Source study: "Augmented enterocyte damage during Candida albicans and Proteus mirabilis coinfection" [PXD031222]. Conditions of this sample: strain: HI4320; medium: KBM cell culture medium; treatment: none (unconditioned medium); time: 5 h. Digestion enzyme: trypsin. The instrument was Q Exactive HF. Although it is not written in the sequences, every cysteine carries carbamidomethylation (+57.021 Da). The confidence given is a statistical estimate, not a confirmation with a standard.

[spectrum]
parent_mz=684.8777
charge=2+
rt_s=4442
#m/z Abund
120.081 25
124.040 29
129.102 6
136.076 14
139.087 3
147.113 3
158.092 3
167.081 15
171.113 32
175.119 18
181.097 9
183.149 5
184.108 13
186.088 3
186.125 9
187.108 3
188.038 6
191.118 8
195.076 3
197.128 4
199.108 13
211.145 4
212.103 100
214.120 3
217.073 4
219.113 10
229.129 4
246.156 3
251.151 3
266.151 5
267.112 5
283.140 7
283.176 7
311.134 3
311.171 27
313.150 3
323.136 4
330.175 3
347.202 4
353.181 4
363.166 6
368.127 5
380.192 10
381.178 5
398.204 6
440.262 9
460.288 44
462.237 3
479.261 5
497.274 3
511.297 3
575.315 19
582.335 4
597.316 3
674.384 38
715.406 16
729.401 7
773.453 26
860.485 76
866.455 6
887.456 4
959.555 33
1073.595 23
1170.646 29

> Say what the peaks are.
175.119 y1 +R; 246.156 y2 +A; 347.202 y3 +T; 460.288 y4 +L; 575.315 y5 +D; 674.384 y6 +V; 773.453 y7 +V; 860.485 y8 +S; 959.555 y9 +V; 1073.595 y10 +N; 1170.646 y11 +P; 199.108 b2 +PT; 158.092 y1-NH3; 229.129 y2-NH3; 330.175 y3-NH3; 181.097 b2-H2O; 171.113 a2; 184.108 internal PN-CO; 186.125 internal NV-CO; 187.108 internal VS; 212.103 internal PN; 214.120 internal NV; 311.171 internal PNV; 313.150 internal TPN; 398.204 internal PNVS; 497.274 internal PNVSV

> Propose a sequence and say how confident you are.
PTPNVSVVDLTAR
Confidence: confident

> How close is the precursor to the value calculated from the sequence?
Theory gives m/z 684.8777; the error is then 0.0 ppm.

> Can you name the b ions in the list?
b2.